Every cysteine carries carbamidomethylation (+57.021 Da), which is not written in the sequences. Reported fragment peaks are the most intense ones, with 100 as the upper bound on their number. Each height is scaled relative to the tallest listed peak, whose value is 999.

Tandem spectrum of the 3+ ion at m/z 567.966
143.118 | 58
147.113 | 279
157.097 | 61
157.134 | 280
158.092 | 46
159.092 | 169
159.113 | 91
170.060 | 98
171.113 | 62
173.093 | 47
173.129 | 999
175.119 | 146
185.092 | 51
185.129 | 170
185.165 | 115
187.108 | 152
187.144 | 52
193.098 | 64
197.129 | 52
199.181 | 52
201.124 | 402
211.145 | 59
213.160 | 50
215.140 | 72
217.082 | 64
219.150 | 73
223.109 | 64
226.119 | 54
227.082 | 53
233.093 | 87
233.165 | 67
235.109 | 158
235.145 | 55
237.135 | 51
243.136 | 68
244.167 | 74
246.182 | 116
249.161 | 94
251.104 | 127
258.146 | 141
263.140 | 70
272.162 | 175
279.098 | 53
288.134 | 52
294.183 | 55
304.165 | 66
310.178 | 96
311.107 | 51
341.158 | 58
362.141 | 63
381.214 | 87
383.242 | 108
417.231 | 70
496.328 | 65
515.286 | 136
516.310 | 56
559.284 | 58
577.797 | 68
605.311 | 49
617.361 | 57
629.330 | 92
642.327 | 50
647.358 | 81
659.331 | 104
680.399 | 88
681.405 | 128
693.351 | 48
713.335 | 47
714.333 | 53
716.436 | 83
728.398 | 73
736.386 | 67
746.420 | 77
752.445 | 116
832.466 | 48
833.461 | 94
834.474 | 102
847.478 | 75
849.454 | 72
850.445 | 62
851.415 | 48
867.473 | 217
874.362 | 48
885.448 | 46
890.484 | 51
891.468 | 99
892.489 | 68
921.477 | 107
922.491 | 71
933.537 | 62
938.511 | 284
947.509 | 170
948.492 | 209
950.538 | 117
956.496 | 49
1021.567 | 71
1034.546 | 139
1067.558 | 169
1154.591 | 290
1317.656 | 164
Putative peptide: TVAIYSEADANALHVK
Match probability: 0.99
Calculated mass: 1700.8733 Da
Intensity explained: 38%
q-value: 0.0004
What each peak is: 147.113 y1; 173.129 a2; 201.124 b2; 244.167 a3; 246.182 y2; 272.162 b3; 383.242 y3; 496.328 y4; 577.797 y11++; 659.331 y12++; 681.405 y6; 752.445 y7; 849.454 y8-H2O; 850.445 y8-NH3; 867.473 y8; 921.477 y9-NH3; 938.511 y9; 1067.558 y10; 1154.591 y11; 1317.656 y12

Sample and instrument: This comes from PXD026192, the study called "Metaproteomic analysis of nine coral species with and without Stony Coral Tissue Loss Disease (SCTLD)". Sample details: organism: Meandrina meandrites; material: coral nubbin (tissue with skeleton). Proteins were digested with trypsin. Instrument used: Orbitrap Fusion Lumos.